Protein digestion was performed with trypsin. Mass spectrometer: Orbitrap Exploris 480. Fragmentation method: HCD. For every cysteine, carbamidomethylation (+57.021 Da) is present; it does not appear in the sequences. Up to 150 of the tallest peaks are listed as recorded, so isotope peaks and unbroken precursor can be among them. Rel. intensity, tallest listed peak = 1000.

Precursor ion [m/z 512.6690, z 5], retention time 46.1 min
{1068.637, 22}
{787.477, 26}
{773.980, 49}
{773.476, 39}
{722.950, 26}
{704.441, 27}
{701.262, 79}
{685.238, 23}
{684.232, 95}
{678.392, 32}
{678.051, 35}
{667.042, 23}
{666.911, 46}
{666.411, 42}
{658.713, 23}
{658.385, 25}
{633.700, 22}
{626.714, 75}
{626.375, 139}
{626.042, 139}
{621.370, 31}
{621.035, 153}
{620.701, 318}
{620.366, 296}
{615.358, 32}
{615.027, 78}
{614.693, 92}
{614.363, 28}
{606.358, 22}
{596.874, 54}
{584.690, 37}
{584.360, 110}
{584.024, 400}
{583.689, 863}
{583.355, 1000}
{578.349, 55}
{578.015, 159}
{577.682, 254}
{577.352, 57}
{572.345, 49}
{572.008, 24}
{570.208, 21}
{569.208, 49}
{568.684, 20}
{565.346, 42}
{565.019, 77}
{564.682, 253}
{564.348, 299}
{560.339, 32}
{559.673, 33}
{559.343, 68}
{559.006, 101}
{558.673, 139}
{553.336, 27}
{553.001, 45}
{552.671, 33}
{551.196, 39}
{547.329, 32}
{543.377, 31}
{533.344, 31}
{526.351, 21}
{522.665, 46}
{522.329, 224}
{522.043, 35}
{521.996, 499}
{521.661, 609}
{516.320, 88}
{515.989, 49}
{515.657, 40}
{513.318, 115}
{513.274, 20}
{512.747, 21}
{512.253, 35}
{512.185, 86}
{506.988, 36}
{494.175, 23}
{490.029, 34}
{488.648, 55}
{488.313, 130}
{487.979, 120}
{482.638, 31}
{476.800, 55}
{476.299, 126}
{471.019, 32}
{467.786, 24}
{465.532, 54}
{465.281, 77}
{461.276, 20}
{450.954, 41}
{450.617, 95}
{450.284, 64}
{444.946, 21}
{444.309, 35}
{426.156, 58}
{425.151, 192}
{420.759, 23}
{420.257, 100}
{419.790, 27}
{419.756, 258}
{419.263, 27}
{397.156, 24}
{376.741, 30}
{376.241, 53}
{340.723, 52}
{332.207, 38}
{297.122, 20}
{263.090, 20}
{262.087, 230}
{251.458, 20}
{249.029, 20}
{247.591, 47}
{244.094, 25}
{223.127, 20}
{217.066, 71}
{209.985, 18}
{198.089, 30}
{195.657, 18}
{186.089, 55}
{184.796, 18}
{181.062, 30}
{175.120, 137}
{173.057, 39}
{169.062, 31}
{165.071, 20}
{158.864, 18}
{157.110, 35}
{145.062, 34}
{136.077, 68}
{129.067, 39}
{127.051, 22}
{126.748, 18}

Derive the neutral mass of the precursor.
Neutral mass: 2558.309 Da; formula: (m/z − 1.00728) × 5.

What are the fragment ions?
y1 +R (175.120); y3 +LR (444.309); y4 +V (543.377); y5 2+ +H (340.723); y6 2+ +A (376.241); y7 2+ +S (419.756); y8 2+ +I (476.299); y10 2+ +QL (596.874); y11 3+ +R (450.284); y12 3+ +I (487.979); y13 3+ +T (521.661); y14 3+ +Q (564.348); y15 3+ +G (583.355); y16 3+ +Q (626.042); b2 +M[Oxidation]N (262.087); b3 +Y (425.151); b5 +SG (569.208); b6 +D (684.232); y1-H2O (157.110); y4-NH3 (526.351); y5-NH3 2+ (332.207); y8-NH3 2+ (467.786); y11-NH3 2+ (666.411); y12-NH3 2+ (722.950); y13-NH3 2+ (773.476); b2-CH4SO (198.089); b4-H2O (494.175); b5-H2O (551.196); a3 (397.156); int(SG-H2O) (127.051); int(SG) (145.062); int(GD) (173.057); int(QG) (186.089); int(DQ) (244.094); immonium Y (136.077); b2 13C (263.090); y6 2+ 13C (376.741); y7 2+ 13C (420.257); y7 2+ 13C2 (420.759); b3 13C (426.156); y11 3+ 13C (450.617); y11 3+ 13C2 (450.954); y8 2+ 13C (476.800); y12 3+ 13C (488.313); y12 3+ 13C2 (488.648); y13 3+ 13C (521.996); y13 3+ 13C2 (522.329); y13 3+ 13C3 (522.665); y14 3+ 13C (564.682); y14 3+ 13C2 (565.019); b5 13C (570.208); y15 3+ 13C (583.689); y15 3+ 13C2 (584.024); y15 3+ 13C3 (584.360); y16 3+ 13C (626.375); y16 3+ 13C2 (626.714); y11-NH3 2+ 13C (666.911); b6 13C (685.238); y13-NH3 2+ 13C (773.980)

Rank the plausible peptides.
M[Oxidation]NYSGDQGQTIRQLISAHVLRR
P(correct): 99%

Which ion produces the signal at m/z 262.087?
m/z 262.087 is due to b2, that is, the first 2 residues (MN), charge 1+.

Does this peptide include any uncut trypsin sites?
2 missed: after R12 and R21.

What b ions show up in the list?
b2, b3, b5 and b6.

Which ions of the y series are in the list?
y1, y3, y4, y5, y6, y7, y8, y10, y11, y12, y13, y14, y15 and y16.